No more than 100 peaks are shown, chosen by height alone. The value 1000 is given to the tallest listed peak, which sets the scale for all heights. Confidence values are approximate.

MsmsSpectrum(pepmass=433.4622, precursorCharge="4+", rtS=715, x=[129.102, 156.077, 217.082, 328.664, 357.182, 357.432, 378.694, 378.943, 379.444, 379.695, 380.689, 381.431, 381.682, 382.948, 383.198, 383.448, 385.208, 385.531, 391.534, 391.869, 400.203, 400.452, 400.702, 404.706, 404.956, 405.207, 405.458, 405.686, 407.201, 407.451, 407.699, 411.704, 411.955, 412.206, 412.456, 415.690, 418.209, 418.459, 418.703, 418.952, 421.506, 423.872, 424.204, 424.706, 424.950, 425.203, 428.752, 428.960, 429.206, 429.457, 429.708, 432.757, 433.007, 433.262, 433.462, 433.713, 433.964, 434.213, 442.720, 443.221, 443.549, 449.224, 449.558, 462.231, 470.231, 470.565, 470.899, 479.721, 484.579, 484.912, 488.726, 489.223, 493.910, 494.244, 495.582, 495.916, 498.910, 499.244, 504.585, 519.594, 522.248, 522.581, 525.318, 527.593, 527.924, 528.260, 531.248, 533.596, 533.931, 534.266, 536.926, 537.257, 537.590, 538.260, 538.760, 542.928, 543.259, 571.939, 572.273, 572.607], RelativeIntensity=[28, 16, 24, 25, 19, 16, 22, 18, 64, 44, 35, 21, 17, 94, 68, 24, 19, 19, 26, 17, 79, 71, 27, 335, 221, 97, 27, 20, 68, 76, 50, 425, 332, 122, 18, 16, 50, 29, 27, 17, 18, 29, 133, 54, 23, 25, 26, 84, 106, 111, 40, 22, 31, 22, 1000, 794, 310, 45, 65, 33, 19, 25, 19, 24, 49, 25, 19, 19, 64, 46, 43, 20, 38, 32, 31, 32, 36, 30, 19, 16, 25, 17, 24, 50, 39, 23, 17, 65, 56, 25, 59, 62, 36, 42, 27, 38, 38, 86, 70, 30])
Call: DNRNRVENRDRAES
How sure: 99%
PTMs: none | Formula: C65H111N29O27 | Calculated monoisotopic mass: 1729.8204 Da | Error: -0.4 ppm | Share of listed intensity explained: 52% | Protein: Protein PRRC2C-like (LOC113493000, A0A7E5VE28) | Order taken from the database: N2-R3, N4-R5, N8-R9, R11-S14
Fragment annotation: y(2)-H2O 217.082, b(5)(2+) 328.664, b(9)(3+) 385.531, y(13)(4+) 404.706, y(13)(4+) iso1 404.956, y(13)(4+) iso2 405.207, y(13)(4+) iso3 405.458, y(7)-NH3(2+) 415.690, b(10)(3+) 423.872, y(7)(2+) 424.204, y(7)(2+) iso1 424.706, precursor-H2O(4+) 428.960, precursor-NH3(4+) 429.206, precursor-NH3(4+) iso1 429.457, precursor-NH3(4+) iso2 429.708, precursor(4+) 433.462, precursor(4+) iso1 433.713, precursor(4+) iso2 433.964, precursor(4+) iso3 434.213, b(7)(2+) 442.720, b(7)(2+) iso1 443.221, y(11)(3+) 449.224, y(11)(3+) iso1 449.558, y(4) 462.231, y(8)-H2O(2+) 479.721, y(8)(2+) 488.726, y(8)(2+) iso1 489.223

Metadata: Sampled organism(s): Trichoplusia ni. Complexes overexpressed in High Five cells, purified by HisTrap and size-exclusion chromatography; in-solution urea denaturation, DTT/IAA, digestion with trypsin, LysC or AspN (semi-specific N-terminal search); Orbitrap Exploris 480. The sample: strain: High Five cells; material: purified recombinant human UBR4/KCMF1/CALM1 complex with copurified insect proteins; extract: HisTrap affinity and size-exclusion purification. Proteolysis: Asp-N. MS/MS on Orbitrap Exploris 480, fragmentation by HCD.